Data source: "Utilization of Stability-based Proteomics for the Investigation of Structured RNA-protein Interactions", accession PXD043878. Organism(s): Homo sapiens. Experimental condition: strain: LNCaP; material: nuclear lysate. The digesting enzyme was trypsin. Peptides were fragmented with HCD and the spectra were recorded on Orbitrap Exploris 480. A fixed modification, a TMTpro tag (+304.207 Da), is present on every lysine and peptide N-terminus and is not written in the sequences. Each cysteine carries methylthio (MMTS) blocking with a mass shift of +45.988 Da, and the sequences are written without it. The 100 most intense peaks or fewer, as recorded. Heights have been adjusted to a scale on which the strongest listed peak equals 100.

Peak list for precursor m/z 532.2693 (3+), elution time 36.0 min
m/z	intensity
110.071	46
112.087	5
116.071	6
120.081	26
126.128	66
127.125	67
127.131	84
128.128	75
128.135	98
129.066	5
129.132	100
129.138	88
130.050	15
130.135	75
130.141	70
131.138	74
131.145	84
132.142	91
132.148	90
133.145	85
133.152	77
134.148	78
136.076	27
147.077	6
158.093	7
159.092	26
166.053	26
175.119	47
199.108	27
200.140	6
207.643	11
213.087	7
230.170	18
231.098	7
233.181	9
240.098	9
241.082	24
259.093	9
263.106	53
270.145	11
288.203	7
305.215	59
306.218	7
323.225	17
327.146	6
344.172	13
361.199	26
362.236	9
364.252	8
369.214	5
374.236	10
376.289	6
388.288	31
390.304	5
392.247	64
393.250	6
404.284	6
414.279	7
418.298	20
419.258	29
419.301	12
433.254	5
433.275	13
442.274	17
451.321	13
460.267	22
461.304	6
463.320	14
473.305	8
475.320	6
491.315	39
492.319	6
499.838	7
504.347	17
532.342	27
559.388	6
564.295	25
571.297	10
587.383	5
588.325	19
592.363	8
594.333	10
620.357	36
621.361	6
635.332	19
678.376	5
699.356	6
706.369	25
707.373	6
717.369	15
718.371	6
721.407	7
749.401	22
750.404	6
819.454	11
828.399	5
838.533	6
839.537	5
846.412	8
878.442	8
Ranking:
1) SVEEEEQVWR | 0.99
Modifications: only the fixed ones
Chemical formula: C63[13C]7H108N16[15N]2O24
Monoisotopic mass: 1593.7959 Da
Matched intensity: 71%
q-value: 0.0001
Source protein: Ribosome-binding protein 1 (RRBP1, Q9P2E9)
Position in protein: 1148-1157
Organism: Homo sapiens
Stretches of unproven order: none
Ion assignments: R-NH3 immonium at 112.087 | reporter ion at 126.128 | reporter ion at 127.125 | reporter ion at 127.131 | reporter ion at 128.128 | reporter ion at 128.135 | reporter ion at 129.132 | reporter ion at 129.138 | reporter ion at 130.135 | reporter ion at 130.141 | reporter ion at 131.138 | reporter ion at 131.145 | reporter ion at 132.142 | reporter ion at 132.148 | reporter ion at 133.145 | reporter ion at 133.152 | reporter ion at 134.148 | y(1)-NH3 at 158.093 | W immonium at 159.092 | y(1) at 175.119 | intact tag at 305.215 | intact tag M+1 at 306.218 | y(2)-NH3 at 344.172 | y(2) at 361.199 | a(1) at 364.252 | b(1) at 392.247 | b(1) M+1 at 393.250 | y(3) at 460.267 | a(2) at 463.320 | b(2)-H2O at 473.305 | b(2) at 491.315 | b(2) M+1 at 492.319 | y(4)-NH3 at 571.297 | y(4) at 588.325 | a(3) at 592.363 | b(3) at 620.357 | b(3) M+1 at 621.361 | y(5)-H2O at 699.356 | y(5) at 717.369 | y(5) M+1 at 718.371 | a(4) at 721.407 | b(4) at 749.401 | b(4) M+1 at 750.404 | y(6)-H2O at 828.399 | y(6) at 846.412 | b(5) at 878.442